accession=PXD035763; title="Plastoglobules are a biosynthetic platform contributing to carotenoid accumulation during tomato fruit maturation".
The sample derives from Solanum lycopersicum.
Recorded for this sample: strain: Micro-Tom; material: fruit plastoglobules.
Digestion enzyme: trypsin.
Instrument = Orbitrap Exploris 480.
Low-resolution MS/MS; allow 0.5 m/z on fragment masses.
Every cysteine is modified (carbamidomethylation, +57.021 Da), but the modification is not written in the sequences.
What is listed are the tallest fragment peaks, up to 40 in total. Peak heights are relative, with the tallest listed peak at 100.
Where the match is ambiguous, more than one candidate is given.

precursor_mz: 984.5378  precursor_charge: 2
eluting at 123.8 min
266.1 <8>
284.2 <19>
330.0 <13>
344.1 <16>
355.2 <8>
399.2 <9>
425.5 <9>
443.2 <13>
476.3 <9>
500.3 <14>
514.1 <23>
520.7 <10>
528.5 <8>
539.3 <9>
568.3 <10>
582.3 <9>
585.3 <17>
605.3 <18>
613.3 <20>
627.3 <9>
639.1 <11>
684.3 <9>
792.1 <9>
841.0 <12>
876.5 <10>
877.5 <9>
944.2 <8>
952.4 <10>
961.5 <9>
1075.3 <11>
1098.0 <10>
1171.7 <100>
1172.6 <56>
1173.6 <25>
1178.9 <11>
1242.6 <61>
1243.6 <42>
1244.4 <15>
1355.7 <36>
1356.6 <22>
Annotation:
284.2	b3
399.2	b4
476.3	y4
514.1	b5
585.3	a6
605.3	y5
613.3	b6
876.5	b9-H2O
961.5	y8
1171.7	y10
1172.6	y10 M+1
1242.6	y11
1243.6	y11 M+1
1355.7	y12
1356.6	y12 M+1
Candidate: AVIDDVLAPLNLEEITSR
ID confidence: 0.99
Monoisotopic mass: 1967.0575 Da | Mass error: +1.8 ppm | Intensity explained: 62% | Bond coverage: 9 of 17 | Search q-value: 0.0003 | Protein match: MI domain-containing protein (A0A3Q7FR28) | Protein positions: 537-554 | Taxon: Solanum lycopersicum | Order not fixed by the main ion series: A1-I3, P9-L10, N11-E13, I15-R18